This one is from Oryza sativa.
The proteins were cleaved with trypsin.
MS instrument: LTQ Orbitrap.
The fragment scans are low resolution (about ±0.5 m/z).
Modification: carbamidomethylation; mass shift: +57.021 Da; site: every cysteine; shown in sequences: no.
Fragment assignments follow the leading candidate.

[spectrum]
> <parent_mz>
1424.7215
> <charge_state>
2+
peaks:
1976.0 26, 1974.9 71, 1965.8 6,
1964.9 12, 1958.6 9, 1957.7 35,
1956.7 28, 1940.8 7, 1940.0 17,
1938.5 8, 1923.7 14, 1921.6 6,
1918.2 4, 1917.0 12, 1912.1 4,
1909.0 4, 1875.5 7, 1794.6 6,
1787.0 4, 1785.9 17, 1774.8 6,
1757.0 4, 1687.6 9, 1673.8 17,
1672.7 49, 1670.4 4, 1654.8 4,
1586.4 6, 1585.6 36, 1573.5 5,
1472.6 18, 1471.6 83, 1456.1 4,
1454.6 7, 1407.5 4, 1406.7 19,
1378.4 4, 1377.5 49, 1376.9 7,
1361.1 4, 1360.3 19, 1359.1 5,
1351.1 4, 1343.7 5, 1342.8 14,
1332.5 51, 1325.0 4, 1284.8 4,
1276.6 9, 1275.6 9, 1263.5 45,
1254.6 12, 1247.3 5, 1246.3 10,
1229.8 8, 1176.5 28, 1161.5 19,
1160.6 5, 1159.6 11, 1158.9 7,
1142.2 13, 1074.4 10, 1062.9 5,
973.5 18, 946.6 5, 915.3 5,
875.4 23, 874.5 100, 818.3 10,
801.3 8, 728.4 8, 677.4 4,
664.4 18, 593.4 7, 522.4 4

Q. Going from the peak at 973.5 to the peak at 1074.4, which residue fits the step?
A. The match is threonine (T): gap 100.9, residue mass 101.0.

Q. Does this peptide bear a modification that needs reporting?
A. None.

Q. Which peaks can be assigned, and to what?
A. y4 = 522.4, y5 +A = 593.4, y6 +A = 664.4, y8 +PI = 874.5, y9 +V = 973.5, y10 +T = 1074.4, y11 +S = 1161.5, y12 +N = 1275.6, y14 +PV = 1471.6, y15 +N = 1585.6, y16 +S = 1672.7, y17 +I = 1785.9, y18 +M = 1917.0, b7 = 818.3, b10 +NMI = 1176.5, b11 +S = 1263.5, b12 +N = 1377.5, b14 +PV = 1573.5, b15 +N = 1687.6, b16 +S = 1774.8, b18 +TV = 1974.9, y14-NH3 = 1454.6, y16-H2O = 1654.8, b7-NH3 = 801.3, b8-NH3 = 915.3, b10-NH3 = 1159.6, b11-NH3 = 1246.3, b18-H2O = 1956.7, y8 iso1 = 875.4, b10-NH3 iso1 = 1160.6, b11-NH3 iso1 = 1247.3, b12 iso1 = 1378.4, y14 iso1 = 1472.6, y16 iso1 = 1673.8, y17 iso1 = 1787.0, y18 iso1 = 1918.2, b18-H2O iso1 = 1957.7, b18 iso1 = 1976.0

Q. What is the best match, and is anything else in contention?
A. {"YCPNALVNMISNPVNSTVPIAAEVFK": 0.99}

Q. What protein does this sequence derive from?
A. Malate dehydrogenase (Os01g0649100, A2ZW04), residues 134 to 159 (other genes whose proteins hold it: 1).

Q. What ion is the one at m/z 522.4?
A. What appears at m/z 522.4 is y4, namely the last 4 residues (EVFK), charge 1+.

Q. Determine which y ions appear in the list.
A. y4, y5, y6, y8, y9, y10, y11, y12, y14, y15, y16, y17 and y18.

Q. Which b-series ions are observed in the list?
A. b7, b10, b11, b12, b14, b15, b16 and b18.